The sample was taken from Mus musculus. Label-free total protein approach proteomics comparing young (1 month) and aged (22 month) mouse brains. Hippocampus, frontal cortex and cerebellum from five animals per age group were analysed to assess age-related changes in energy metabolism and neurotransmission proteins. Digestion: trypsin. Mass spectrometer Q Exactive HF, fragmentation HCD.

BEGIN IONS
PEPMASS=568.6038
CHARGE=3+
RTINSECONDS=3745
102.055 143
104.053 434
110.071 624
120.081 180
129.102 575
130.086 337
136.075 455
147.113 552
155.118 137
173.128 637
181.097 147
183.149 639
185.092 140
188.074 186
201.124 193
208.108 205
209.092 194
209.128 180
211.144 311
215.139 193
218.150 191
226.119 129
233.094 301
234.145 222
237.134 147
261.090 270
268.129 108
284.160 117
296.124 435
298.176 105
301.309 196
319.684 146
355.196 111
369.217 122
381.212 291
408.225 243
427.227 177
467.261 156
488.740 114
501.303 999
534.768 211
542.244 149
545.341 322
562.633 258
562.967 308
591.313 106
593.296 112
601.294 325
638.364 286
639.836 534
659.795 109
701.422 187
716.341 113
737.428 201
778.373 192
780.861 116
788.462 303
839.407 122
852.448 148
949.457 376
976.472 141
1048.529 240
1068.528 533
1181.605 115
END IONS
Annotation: 102.055 -> E immonium | 104.053 -> M immonium | 110.071 -> H immonium | 129.102 -> y1-H2O | 130.086 -> y1-NH3 | 136.075 -> Y immonium | 147.113 -> y1 | 233.094 -> a2 | 234.145 -> y2 | 261.090 -> b2 | 488.740 -> y8 2+ | 601.294 -> y10 2+ | 778.373 -> y13-NH3 2+ | 839.407 -> y7 | 976.472 -> y8
Best match: MELEPQHYDVDISK 90%
Modifications: none; Chemical formula: C74H114N18O26S; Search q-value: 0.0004
Probably co-isolated: QPSLPLSEDVHPSVAK (3+), giving 218.150 -> y2 | 226.119 -> b2 | 501.303 -> y5 | 638.364 -> y6 | 737.428 -> y7 | 852.448 -> b8 | 1068.528 -> y10